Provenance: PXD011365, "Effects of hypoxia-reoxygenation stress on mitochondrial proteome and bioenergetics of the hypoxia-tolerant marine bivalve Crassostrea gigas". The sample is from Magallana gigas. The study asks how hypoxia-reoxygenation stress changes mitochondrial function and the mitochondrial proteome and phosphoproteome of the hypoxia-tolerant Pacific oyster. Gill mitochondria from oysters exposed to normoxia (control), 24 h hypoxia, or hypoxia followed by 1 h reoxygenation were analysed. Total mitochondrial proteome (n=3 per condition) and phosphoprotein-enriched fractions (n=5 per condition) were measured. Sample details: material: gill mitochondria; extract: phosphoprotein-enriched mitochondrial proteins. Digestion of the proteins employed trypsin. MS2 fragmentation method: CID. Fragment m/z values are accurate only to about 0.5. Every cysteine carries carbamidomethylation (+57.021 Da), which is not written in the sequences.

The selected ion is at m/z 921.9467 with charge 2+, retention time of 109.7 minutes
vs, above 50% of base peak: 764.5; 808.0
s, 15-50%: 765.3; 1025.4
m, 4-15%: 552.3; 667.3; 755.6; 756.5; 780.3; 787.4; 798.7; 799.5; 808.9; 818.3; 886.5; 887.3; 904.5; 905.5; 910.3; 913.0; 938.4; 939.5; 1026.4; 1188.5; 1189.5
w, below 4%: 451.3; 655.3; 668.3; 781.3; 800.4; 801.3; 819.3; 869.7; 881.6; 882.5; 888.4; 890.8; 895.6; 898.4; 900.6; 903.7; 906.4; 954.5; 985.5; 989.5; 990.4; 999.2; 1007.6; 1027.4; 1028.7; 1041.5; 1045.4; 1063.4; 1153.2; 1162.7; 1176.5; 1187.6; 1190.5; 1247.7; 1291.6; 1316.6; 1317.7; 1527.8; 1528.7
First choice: DLSPNQYSGTLDTYIR, 99%
Modifications: none | Precursor error: -0.4 ppm | Bond coverage: 9 of 15 | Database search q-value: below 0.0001 | Observed mass: 1841.879 Da | Stretches of unproven order: D1-L2, P4-N5, G9-T10, T13-R16
Ion assignments: 552.3 [y4], 655.3 [b6], 667.3 [y5], 668.3 [y5 iso1], 764.5 [y13++], 780.3 [y6], 781.3 [y6 iso1], 801.3 [b7-NH3], 808.0 [y14++], 818.3 [b7], 819.3 [b7 iso1], 913.0 [prec-H2O++], 938.4 [y8], 939.5 [y8 iso1], 1025.4 [y9], 1026.4 [y9 iso1], 1045.4 [b10-H2O], 1063.4 [b10], 1176.5 [b11], 1188.5 [y10], 1189.5 [y10 iso1], 1291.6 [b12], 1316.6 [y11], 1317.7 [y11 iso1], 1527.8 [y13]